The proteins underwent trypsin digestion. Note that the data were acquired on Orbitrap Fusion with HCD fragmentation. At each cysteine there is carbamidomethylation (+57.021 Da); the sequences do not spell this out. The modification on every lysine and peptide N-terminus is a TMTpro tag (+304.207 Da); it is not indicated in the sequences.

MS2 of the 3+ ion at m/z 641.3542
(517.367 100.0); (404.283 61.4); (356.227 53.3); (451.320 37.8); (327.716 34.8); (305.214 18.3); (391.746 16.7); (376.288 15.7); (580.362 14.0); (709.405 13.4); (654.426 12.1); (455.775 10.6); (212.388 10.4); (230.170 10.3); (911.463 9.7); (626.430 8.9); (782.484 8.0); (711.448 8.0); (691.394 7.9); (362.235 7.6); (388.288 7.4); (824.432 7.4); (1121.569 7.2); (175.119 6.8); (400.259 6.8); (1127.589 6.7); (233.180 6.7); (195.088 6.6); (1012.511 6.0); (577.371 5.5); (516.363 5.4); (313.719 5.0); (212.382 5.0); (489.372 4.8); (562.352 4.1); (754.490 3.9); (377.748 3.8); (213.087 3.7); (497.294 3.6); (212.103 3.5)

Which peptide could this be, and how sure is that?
{"VLHGAQTSDEEK": "99%"}

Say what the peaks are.
451.320 y1; 580.362 y2; 709.405 y3; 824.432 y4; 911.463 y5; 1012.511 y6; 404.283 b1; 517.367 b2; 654.426 b3; 327.716 b3^2; 711.448 b4; 356.227 b4^2; 782.484 b5; 391.746 b5^2; 455.775 b6^2; 562.352 y2-H2O; 691.394 y3-H2O; 497.294 b7-H2O^2; 376.288 a1; 489.372 a2; 626.430 a3; 754.490 a5; 195.088 int. HG; 305.214 tag ion

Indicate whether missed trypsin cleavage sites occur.
No missed sites.

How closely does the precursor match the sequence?
Computed m/z 641.3540, giving +0.3 ppm error.

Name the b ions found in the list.
b1, b2, b3, b4, b5 and b6.